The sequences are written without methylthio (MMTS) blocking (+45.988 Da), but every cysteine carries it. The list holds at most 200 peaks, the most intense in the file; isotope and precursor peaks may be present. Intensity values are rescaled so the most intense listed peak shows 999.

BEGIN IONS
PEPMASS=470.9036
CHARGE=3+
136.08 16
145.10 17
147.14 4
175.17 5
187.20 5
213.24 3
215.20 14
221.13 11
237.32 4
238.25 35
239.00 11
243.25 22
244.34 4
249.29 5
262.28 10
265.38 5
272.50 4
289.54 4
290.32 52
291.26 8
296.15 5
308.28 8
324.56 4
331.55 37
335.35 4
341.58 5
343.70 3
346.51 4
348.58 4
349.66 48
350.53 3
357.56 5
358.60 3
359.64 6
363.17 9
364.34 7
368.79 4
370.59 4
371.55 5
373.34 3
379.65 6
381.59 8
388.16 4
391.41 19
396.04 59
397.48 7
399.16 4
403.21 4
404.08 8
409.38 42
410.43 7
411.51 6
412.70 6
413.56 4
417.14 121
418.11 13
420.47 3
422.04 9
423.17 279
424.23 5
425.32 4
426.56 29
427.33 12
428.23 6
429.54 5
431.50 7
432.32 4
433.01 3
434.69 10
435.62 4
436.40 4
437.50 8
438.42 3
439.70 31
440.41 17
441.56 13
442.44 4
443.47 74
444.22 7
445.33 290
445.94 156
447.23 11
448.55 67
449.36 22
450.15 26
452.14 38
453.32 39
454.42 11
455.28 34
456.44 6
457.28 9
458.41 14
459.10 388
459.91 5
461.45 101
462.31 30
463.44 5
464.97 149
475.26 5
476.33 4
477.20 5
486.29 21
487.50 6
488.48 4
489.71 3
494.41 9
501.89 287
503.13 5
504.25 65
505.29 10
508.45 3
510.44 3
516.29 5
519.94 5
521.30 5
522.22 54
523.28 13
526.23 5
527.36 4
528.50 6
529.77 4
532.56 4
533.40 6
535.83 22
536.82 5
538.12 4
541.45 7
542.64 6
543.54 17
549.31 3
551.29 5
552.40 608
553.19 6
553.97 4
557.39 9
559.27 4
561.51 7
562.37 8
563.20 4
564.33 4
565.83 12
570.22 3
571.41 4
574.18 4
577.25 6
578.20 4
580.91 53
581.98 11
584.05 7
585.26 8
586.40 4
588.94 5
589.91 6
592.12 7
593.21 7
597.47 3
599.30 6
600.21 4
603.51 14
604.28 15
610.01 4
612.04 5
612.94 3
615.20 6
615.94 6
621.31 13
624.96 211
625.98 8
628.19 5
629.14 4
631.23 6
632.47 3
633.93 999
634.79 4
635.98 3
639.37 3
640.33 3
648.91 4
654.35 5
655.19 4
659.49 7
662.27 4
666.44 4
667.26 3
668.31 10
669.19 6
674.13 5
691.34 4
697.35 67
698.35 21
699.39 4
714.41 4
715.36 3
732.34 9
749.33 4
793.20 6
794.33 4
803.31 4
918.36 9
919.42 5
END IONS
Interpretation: GSYTLVEADGSRR
Confidence: very strong, 99%
Modified residues: none | Monoisotopic mass: 1409.6899 Da | Precursor mass error: -0.7 ppm | Matched intensity: 57% | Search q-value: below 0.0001 | Taxon: Bemisia tabaci | Neutral mass: 1409.689 Da | Order not fixed by the main ion series: G1-S2, E7-D9, G10-R13
Peaks accounted for: 238.25 y4++ | 290.32 b3-H2O | 396.04 y7++ | 409.38 b4 | 410.43 b4 isotope | 417.14 y11-H2O+++ | 423.17 y11+++ | 445.33 y8++ | 464.97 p-H2O+++ | 501.89 y9++ | 522.22 b5 | 523.28 b5 isotope | 552.40 y10++ | 624.96 y11-H2O++ | 633.93 y11++

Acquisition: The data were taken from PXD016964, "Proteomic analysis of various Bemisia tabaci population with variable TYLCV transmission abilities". This one is from Bemisia tabaci. Sample conditions: material: whole adult insects; medium: cotton seedlings. The proteins were cleaved with trypsin. Which instrument? LTQ Orbitrap Velos. Fragments were measured at unit resolution, so match them within 0.5 m/z.